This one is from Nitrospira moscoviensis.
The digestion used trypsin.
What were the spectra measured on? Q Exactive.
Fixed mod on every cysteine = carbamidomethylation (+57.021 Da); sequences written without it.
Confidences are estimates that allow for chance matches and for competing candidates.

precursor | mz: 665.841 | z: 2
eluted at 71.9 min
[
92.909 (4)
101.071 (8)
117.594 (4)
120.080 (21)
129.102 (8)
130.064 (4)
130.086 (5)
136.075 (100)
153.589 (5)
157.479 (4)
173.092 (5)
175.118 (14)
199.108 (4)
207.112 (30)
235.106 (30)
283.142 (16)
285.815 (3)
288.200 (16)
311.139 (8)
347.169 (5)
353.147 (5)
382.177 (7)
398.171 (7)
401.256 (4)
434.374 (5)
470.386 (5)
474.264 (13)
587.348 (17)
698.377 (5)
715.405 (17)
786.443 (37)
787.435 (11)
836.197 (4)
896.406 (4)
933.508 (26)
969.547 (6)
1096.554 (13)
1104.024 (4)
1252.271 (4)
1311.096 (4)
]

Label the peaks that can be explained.
y1 +R: 175.118
y2 +L: 288.200
y4 +GE: 474.264
y5 +I: 587.348
y6 +Q: 715.405
y7 +A: 786.443
y8 +F: 933.508
b2 +YA: 235.106
b3 +Y: 398.171
y6-NH3: 698.377
a2: 207.112
internal YF-CO: 283.142
internal YF: 311.139
internal FAQ: 347.169
internal AYF: 382.177
imm. Q: 101.071
imm. F: 120.080
imm. Y: 136.075

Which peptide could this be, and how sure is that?
YAYFAQIGELR - high

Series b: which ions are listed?
b2 and b3.

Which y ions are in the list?
y1, y2, y4, y5, y6, y7 and y8.

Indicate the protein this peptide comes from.
Putative Pytoene desaturase (NITMOv2_1425, A0A0K2GB88), residues 282 to 292.